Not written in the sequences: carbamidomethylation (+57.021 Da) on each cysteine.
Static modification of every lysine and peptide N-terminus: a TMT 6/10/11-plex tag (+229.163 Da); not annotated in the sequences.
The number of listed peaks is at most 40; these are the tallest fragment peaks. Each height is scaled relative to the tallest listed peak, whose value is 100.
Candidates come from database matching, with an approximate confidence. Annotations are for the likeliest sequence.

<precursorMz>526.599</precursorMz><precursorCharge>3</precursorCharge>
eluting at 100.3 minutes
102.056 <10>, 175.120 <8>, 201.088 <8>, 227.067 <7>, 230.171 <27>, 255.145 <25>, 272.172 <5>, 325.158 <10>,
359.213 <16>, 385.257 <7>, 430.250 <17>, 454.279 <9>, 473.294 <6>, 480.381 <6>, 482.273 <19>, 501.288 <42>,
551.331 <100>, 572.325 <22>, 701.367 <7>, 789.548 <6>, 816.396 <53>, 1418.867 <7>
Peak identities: [(551.331, "y5-H3PO4+"), (816.396, "b6+"), (501.288, "b3+"), (230.171, "intact tag"), (255.145, "y2-NH3+"), (572.325, "b4+"), (430.250, "b2+"), (359.213, "b1+"), (102.056, "immonium E"), (325.158, "y5++"), (454.279, "y4-H3PO4+"), (175.120, "y1+"), (201.088, "int AE"), (701.367, "b5+"), (385.257, "y3+"), (473.294, "a3+"), (272.172, "y2+")]
Leading candidate: EAAAEDIPS[Phospho]LPR (prob. 99%)
Modified residues: phosphorylation on S9
Matched intensity: 89%
Protein match: Phospholipase D2 (Pld2, P97813)
Position in protein: 138-149
Species: Mus musculus
Measured neutral mass: 1576.775 Da
Order taken from the database: P8-S9

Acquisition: Organism: Mus musculus. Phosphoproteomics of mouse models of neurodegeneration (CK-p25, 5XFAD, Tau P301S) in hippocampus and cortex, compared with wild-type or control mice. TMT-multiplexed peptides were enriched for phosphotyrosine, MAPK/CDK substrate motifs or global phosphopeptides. Recorded for this sample: method: TMT labelled, phosphopeptide enrichment, LC-MS/MS. Proteins were cut into peptides with trypsin. Fragmentation technique: HCD.